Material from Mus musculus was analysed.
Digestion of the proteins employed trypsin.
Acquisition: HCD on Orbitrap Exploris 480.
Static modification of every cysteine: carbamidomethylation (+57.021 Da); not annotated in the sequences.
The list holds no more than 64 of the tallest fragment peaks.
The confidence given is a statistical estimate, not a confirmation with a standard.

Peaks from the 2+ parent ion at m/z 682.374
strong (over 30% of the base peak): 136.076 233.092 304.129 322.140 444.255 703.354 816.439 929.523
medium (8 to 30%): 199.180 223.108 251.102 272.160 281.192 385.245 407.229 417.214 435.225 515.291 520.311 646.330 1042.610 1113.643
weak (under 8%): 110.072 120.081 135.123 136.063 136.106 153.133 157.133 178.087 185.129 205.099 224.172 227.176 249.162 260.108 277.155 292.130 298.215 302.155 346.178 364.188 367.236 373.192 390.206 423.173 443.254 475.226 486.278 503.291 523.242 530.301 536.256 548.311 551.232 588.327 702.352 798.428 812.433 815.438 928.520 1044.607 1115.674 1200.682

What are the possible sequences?
YSALIIGMAYGAK[+6.0201]
Chance of being right: 0.99
Other candidates: nothing close

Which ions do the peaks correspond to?
153.133 y(1) | 224.172 y(2) | 281.192 y(3) | 444.255 y(4) | 515.291 y(5) | 646.330 y(6) | 703.354 y(7) | 816.439 y(8) | 929.523 y(9) | 1042.610 y(10) | 1113.643 y(11) | 1200.682 y(12) | 251.102 b(2) | 322.140 b(3) | 435.225 b(4) | 548.311 b(5) | 135.123 y(1)-H2O | 136.106 y(1)-NH3 | 233.092 b(2)-H2O | 304.129 b(3)-H2O | 417.214 b(4)-H2O | 530.301 b(5)-H2O | 223.108 a(2) | 407.229 a(4) | 520.311 a(5) | 157.133 int AL-CO | 185.129 int AL | 199.180 int LI-CO | 227.176 int LI | 260.108 int GMA | 272.160 int SAL | 292.130 int AYG | 298.215 int ALI | 302.155 int IGM | 373.192 int IGMA | 385.245 int SALI | 423.173 int GMAY | 136.076 imm Y

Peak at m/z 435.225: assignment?
Peak m/z 435.225 -> b(4): the first 4 residues (YSAL), charge 1+.

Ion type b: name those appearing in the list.
b2, b3, b4 and b5.